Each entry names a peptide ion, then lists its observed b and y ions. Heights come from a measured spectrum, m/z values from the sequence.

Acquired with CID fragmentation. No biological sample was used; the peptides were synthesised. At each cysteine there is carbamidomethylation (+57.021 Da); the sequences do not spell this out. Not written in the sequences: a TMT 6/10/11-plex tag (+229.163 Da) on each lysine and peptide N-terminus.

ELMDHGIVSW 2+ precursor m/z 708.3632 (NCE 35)
[513.268,100] [b7++],
[456.726,97] [b6++],
[562.802,84] [b8++],
[606.318,31] [b9++],
[428.215,18] [b5++],
[718.364,15] [b4+],
[1025.529,13] [b7+],
[855.423,12] [b5+],
[504.282,9] [y4+],
[912.445,5] [b6+],
[292.129,4] [y2+],
[1124.597,4] [b8+],
[603.337,3] [b3+],
[698.362,3] [y6+],
[391.198,2] [y3+],
[359.213,1] [b1+],
[472.297,1] [b2+],
[561.303,1] [y5+]

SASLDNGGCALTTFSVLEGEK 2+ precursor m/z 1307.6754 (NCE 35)
[703.382,100] [b5+],
[1339.731,56] [y10+],
[1911.968,55] [y16+],
[562.340,53] [y3+],
[1275.620,53] [b11+],
[990.567,50] [y7+],
[804.466,48] [y5+],
[1238.683,42] [y9+],
[1137.635,35] [y8+],
[1162.536,35] [b10+],
[691.382,28] [y4+],
[1452.815,27] [y11+],
[1091.499,22] [b9+],
[1376.668,21] [b12+],
[1523.852,21] [y12+],
[817.425,20] [b6+],
[903.535,19] [y6+],
[1797.925,18] [y15+],
[475.271,13] [b3+],
[1624.784,13] [b14+],
[874.447,12] [b7+],
[931.468,12] [b8+],
[1683.882,12] [y13+],
[1923.968,12] [b17+],
[588.355,10] [b4+],
[1711.816,10] [b15+],
[1477.715,9] [b13+],
[1740.904,9] [y14+],
[1810.884,8] [b16+],
[376.276,7] [y1+],
[388.239,5] [b2+],
[505.318,4] [y2+]

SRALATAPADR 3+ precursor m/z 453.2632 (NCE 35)
[592.335,100] [b10++],
[175.119,16] [y1+],
[458.236,7] [y4+],
[534.822,7] [b9++],
[415.258,6] [b6++],
[630.321,5] [y6+],
[229.622,4] [y4++],
[499.303,4] [b8++],
[529.273,4] [y5+],
[237.155,3] [b2++],
[351.182,3] [y7++],
[900.546,3] [b7+],
[272.674,2] [b3++],
[329.216,2] [b4++],
[364.734,2] [b5++],
[521.294,2] [y10++],
[544.340,2] [b3+],
[701.358,2] [y7+],
[315.664,1] [y6++],
[361.183,1] [y3+],
[814.442,1] [y8+],
[885.479,1] [y9+]

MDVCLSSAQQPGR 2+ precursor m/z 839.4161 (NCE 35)
[476.238,100] [b2+],
[1202.595,96] [y11+],
[1103.526,45] [y10+],
[1349.639,35] [b10+],
[735.337,34] [b4+],
[1317.622,27] [y12+],
[743.379,26] [y7+],
[575.306,25] [b3+],
[943.496,22] [y9+],
[935.453,20] [b6+],
[1221.581,18] [b9+],
[848.421,16] [b5+],
[361.211,15] [b1+],
[656.347,15] [y6+],
[329.193,14] [y3+],
[1022.485,11] [b7+],
[1093.522,11] [b8+],
[1503.713,11] [b12+],
[585.310,9] [y5+],
[457.252,4] [y4+],
[601.801,3] [y11++],
[472.251,1] [y9++]

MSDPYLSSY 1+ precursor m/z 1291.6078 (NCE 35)
[563.270,100] [b3+],
[936.470,34] [b6+],
[1023.502,21] [b7+],
[823.386,20] [b5+],
[1110.534,12] [b8+],
[729.345,5] [y6+],
[448.243,4] [b2+],
[660.322,2] [b4+]